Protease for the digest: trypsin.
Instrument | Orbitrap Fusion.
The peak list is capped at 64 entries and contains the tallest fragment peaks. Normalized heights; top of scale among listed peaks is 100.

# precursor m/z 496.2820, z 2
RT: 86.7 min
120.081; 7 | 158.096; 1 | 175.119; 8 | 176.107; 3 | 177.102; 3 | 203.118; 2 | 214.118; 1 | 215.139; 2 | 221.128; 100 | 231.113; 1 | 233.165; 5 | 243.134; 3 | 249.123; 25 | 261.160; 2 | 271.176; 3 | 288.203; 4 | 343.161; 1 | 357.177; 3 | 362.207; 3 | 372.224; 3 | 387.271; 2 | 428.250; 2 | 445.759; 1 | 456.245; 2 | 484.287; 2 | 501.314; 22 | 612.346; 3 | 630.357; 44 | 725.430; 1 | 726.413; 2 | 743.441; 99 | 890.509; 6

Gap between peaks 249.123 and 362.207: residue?
The residue mass of leucine or isoleucine (L/I) is 113.084, which matches the gap of 113.084.

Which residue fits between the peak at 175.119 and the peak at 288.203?
With a residue mass of 113.084, leucine or isoleucine (L/I) matches the gap of 113.084.

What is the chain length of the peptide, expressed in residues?
Its length is 8 residues.

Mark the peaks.
221.128	a(2)
743.441	y(6)
630.357	y(5)
249.123	b(2)
501.314	y(4)
175.119	y(1)
120.081	immonium F
890.509	y(7)
233.165	internal-FL-CO
288.203	y(2)
612.346	y(5)-H2O
357.177	internal-LEN
372.224	y(6)++
362.207	b(3)
271.176	y(2)-NH3
243.134	internal-LE
387.271	y(3)
261.160	internal-FL
215.139	internal-LE-CO
456.245	internal-LENV
484.287	y(4)-NH3
726.413	y(6)-NH3
445.759	y(7)++
725.430	y(6)-H2O
214.118	internal-NV
343.161	internal-ENV
231.113	b(2)-H2O

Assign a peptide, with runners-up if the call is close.
TFLENVIR
Posterior probability: 0.99

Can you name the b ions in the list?
b2 and b3.

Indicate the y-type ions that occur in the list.
y1, y2, y3, y4, y5, y6 and y7.

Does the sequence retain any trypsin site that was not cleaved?
Missed sites: 0.

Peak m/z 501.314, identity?
Peak m/z 501.314 -> y(4): the last 4 residues (NVIR), charge 1+.